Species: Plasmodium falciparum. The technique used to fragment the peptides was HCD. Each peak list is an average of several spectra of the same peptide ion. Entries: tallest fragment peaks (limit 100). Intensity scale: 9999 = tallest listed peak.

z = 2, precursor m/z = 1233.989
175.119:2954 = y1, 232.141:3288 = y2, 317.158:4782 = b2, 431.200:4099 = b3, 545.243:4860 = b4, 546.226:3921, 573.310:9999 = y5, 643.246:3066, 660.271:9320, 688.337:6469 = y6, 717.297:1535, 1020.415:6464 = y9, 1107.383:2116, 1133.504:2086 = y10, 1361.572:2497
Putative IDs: {"[iTRAQ4plex]-GDNNNGC[Carbamidomethyl]DDNNIGC[Carbamidomethyl]DDNNIGR": 0.99}
Modifications: an iTRAQ 4-plex tag on the N-terminus, carbamidomethylation on C7 and carbamidomethylation on C14 | Calculated mass: 2465.9642 Da | Bonds covered: 9 of 20 | Residues whose order the peaks leave open: G1-D2, N5-N11, G13-D15, N17-I19